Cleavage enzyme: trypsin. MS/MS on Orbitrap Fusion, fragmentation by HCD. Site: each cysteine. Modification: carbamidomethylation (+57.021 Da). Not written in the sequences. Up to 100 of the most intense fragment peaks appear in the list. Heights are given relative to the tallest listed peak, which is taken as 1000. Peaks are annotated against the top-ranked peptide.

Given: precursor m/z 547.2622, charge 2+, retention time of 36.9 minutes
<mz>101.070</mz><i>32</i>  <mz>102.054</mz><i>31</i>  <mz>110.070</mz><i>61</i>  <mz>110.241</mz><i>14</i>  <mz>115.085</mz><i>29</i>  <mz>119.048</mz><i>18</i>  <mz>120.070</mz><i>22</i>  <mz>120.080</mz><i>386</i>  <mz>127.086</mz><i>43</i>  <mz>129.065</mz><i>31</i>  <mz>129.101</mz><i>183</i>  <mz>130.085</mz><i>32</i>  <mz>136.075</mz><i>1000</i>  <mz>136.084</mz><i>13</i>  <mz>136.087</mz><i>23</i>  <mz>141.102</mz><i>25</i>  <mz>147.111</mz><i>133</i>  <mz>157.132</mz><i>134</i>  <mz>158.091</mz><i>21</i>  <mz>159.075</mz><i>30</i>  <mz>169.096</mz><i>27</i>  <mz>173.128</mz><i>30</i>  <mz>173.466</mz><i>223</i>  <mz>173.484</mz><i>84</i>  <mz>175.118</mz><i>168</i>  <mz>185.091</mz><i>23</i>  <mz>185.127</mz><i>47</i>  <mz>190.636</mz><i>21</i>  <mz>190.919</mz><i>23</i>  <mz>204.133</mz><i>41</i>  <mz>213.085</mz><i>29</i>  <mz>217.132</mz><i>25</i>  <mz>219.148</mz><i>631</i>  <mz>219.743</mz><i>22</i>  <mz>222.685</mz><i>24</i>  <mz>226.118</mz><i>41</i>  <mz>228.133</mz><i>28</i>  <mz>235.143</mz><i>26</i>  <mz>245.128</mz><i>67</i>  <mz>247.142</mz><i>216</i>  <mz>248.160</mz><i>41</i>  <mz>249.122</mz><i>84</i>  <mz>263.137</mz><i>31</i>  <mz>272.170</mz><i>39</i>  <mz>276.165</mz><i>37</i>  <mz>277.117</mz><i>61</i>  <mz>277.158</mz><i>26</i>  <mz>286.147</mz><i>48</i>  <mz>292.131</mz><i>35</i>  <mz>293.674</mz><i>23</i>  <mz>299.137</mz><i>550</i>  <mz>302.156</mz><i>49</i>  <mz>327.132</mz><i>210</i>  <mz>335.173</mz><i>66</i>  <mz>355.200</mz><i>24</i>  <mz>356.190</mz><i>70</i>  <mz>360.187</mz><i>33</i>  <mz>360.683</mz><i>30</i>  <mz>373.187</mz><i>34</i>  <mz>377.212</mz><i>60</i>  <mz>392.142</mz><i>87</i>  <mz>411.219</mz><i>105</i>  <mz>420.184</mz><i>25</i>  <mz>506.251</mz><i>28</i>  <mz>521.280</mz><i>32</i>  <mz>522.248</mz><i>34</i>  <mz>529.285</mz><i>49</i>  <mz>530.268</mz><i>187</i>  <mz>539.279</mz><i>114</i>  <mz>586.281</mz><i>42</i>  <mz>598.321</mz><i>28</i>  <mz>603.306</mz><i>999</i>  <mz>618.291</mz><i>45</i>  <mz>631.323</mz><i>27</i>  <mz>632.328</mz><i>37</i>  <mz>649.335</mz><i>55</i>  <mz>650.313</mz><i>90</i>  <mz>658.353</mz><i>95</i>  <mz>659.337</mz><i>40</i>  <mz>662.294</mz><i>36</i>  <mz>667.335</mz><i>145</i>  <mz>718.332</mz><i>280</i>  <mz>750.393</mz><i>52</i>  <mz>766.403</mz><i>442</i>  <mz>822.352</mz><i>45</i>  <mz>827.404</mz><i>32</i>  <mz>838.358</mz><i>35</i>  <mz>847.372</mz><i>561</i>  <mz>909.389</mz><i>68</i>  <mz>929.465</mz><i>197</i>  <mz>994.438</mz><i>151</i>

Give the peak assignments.
| m/z | ion |
|---|---|
| 175.12 | y1 +R |
| 276.17 | y2 +T |
| 377.21 | y3 +T |
| 506.25 | y4 +E |
| 603.31 | y5 +P |
| 302.16 | y5 2+ |
| 718.33 | y6 +D |
| 847.37 | y7 +E |
| 994.44 | y8 +F |
| 247.14 | b2 +VF |
| 158.09 | y1-NH3 |
| 360.19 | y3-NH3 |
| 586.28 | y5-NH3 |
| 219.15 | a2 |
| 392.14 | internal FED |
| 102.05 | imm. E |
| 120.08 | imm. F |

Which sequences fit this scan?
VFEDPETTR [near certain]
Probably mixed in: YYVQQYTK/2 at m/z 546.77, with y1 147.11, y2 248.16, b2 327.13, y3 411.22, y4 539.28, y5 667.34, y6 766.40, y7 929.47